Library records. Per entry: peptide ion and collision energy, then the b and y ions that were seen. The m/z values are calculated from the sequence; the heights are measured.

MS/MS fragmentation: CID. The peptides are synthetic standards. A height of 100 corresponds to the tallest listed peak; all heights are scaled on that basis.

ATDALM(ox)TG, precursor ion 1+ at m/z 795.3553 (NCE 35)
(288.119 2%) <b3>
(324.122 18%) <y3>
(359.156 3%) <b4>
(437.206 12%) <y4>
(472.240 23%) <b5>
(508.244 5%) <y5>
(619.276 100%) <b6>
(623.271 7%) <y6>
(720.323 63%) <b7>

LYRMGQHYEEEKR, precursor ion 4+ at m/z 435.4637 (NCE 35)
(175.119 6%) <y1>
(216.632 9%) <y3++>
(303.214 7%) <y2>
(330.826 8%) <y7+++>
(373.512 3%) <y8+++>
(375.192 1%) <b6++>
(427.206 17%) <y6++>
(443.721 2%) <b7++>
(488.233 24%) <y11+++>
(495.736 12%) <y7++>
(522.245 1%) <b12+++>
(525.253 4%) <b8++>
(542.588 100%) <y12+++>
(561.299 4%) <y4>
(588.276 3%) <y9++>
(589.774 6%) <b9++>
(621.318 2%) <b5>
(653.796 3%) <y10++>
(654.296 34%) <b10++>
(690.342 4%) <y5>
(718.817 2%) <b11++>
(749.376 4%) <b6>
(853.405 2%) <y6>

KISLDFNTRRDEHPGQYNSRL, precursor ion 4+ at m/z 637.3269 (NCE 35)
(411.235 2%) <b10+++>
(467.741 28%) <y8++>
(489.278 2%) <y4>
(538.298 2%) <b9++>
(557.329 4%) <b5>
(589.636 3%) <b15+++>
(600.791 4%) <y10++>
(652.341 3%) <y5>
(658.305 3%) <y11++>
(663.993 26%) <y16+++>
(673.862 7%) <b11++>
(686.677 2%) <b17+++>
(702.335 2%) <y17+++>
(738.384 2%) <b12++>
(740.030 4%) <y18+++>
(769.040 100%) <y19+++>
(780.400 2%) <y6>
(806.913 74%) <b13++>
(837.421 3%) <y7>
(934.474 3%) <y8>
(1071.533 1%) <y9>
(1200.576 1%) <y10>

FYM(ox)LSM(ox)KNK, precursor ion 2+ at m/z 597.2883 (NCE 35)
(261.156 33%) <y2>
(311.139 46%) <b2>
(312.163 8%) <y5++>
(389.251 13%) <y3>
(442.222 100%) <y7++>
(458.174 56%) <b3>
(523.754 46%) <y8++>
(524.236 56%) <b8++>
(536.286 26%) <y4>
(571.258 28%) <b4>
(623.318 90%) <y5>
(658.291 13%) <b5>
(736.402 97%) <y6>
(805.326 15%) <b6>
(883.438 90%) <y7>
(933.421 21%) <b7>
(1046.501 5%) <y8>
(1047.464 33%) <b8>

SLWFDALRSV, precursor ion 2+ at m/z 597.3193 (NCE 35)
(201.123 5%) <b2>
(205.118 11%) <y2>
(361.219 28%) <y3>
(387.203 12%) <b3>
(404.222 4%) <y7++>
(474.303 16%) <y4>
(495.264 45%) <b8++>
(497.261 70%) <y8++>
(534.271 9%) <b4>
(538.780 100%) <b9++>
(545.341 18%) <y5>
(553.803 10%) <y9++>
(649.298 6%) <b5>
(660.367 24%) <y6>
(720.335 13%) <b6>
(807.436 34%) <y7>
(833.419 19%) <b7>
(989.520 49%) <b8>
(993.515 21%) <y8>
(1076.552 10%) <b9>

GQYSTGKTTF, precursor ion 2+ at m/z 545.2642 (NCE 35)
(166.086 20%) <y1>
(186.087 40%) <b2>
(267.134 24%) <y2>
(277.153 2%) <y5++>
(349.151 40%) <b3>
(368.182 8%) <y3>
(412.201 2%) <b8++>
(436.183 20%) <b4>
(452.724 16%) <y8++>
(462.725 27%) <b9++>
(496.277 11%) <y4>
(516.753 3%) <y9++>
(537.230 98%) <b5>
(553.298 35%) <y5>
(594.252 4%) <b6>
(654.346 36%) <y6>
(722.347 14%) <b7>
(741.378 80%) <y7>
(823.394 34%) <b8>
(904.441 100%) <y8>
(924.442 62%) <b9>